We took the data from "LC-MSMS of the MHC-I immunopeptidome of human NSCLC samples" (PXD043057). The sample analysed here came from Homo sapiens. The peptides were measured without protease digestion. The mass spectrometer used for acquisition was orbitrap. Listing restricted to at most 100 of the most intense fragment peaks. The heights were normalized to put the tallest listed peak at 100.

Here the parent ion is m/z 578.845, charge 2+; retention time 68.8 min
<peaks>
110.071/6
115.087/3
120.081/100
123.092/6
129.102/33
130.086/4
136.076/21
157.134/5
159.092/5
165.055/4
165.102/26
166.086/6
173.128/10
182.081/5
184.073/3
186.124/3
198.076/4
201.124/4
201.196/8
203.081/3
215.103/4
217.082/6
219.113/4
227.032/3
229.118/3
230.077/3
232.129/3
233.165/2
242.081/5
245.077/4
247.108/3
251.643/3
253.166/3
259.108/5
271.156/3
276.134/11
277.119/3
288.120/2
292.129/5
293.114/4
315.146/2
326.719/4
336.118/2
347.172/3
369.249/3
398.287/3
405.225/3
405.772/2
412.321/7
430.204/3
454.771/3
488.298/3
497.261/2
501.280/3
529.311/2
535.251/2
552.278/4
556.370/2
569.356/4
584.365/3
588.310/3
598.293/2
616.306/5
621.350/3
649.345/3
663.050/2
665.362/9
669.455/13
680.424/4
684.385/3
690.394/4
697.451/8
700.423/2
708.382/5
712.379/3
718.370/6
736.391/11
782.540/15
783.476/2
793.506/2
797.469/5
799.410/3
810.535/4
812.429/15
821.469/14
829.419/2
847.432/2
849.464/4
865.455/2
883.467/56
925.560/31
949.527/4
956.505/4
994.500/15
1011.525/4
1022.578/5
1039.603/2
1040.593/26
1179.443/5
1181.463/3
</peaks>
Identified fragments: [(232.129, "y2"), (398.287, "b3"), (584.365, "b4"), (697.451, "b5"), (810.535, "b6"), (405.772, "b6(2+)"), (925.560, "b7"), (1039.603, "b8"), (215.103, "y2-17"), (680.424, "b5-17"), (793.506, "b6-17"), (454.771, "b7-17(2+)"), (1022.578, "b8-17"), (556.370, "a4"), (669.455, "a5"), (782.540, "a6"), (159.092, "imm. W")]
Best hit: KLRWLLDNV
Est. probability: 90%
Modified residues: none; Chemical formula: C54H89N15O13; Calculated monoisotopic mass: 1155.6764 Da; Bonds covered: 6 of 8; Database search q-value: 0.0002
Another precursor seems to contribute: FQAFLRTEF/2 at m/z 579.80, with y1 166.086, b2 276.134, b3 347.172, y4 552.278, y5 665.362, y6 812.429, y7 883.467, y8 1011.525